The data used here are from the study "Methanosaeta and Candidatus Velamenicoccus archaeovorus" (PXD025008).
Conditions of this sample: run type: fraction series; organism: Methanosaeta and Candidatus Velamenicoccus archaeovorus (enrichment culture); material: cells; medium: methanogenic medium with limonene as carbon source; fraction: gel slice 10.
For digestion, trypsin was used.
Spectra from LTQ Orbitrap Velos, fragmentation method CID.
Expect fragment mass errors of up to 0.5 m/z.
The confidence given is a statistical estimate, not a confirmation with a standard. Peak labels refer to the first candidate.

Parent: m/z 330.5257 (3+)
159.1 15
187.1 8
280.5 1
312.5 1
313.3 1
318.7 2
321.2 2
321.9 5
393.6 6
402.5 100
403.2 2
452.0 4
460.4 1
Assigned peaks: 402.5 -> y(7) 2+ | 452.0 -> y(8) 2+ +V | 187.1 -> b(2) +SV | 321.2 -> b(6)-H2O 2+ | 159.1 -> a(2)
Possible peptides:
1. SVNKTEAIK (0.90)
Modified residues: none
Elemental formula: C42H76N12O15
Monoisotopic mass: 988.5553 Da
Share of listed intensity explained: 87%
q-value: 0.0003
Order not fixed by the main ion series: N3-K9